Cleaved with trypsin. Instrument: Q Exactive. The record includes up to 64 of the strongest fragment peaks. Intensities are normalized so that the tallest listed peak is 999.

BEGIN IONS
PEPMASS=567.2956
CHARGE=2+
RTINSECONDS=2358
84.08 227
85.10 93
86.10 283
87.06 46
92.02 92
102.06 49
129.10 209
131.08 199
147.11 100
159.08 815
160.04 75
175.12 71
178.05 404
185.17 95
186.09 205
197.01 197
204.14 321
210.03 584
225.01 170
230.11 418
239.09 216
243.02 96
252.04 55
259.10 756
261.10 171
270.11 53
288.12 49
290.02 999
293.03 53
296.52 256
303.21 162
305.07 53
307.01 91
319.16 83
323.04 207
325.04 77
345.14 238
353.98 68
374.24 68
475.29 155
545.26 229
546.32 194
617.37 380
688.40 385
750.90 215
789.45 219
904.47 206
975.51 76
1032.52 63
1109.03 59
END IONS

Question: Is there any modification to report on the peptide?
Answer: Modifications to report: none.

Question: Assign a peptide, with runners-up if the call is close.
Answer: TGADTAAATAVGK - 0.99

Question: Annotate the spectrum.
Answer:
147.11	y1
204.14	y2
303.21	y3
374.24	y4
475.29	y5
546.32	y6
617.37	y7
688.40	y8
789.45	y9
904.47	y10
975.51	y11
1032.52	y12
159.08	b2
230.11	b3
345.14	b4
129.10	y1-H2O
131.08	a2
270.11	int ADT-H2O
288.12	int ADT
84.08	imm K-NH3

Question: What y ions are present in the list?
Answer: y1, y2, y3, y4, y5, y6, y7, y8, y9, y10, y11 and y12.

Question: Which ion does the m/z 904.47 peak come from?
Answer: The identity of the m/z 904.47 peak is y10: the last 10 residues (DTAAATAVGK), charge 1+.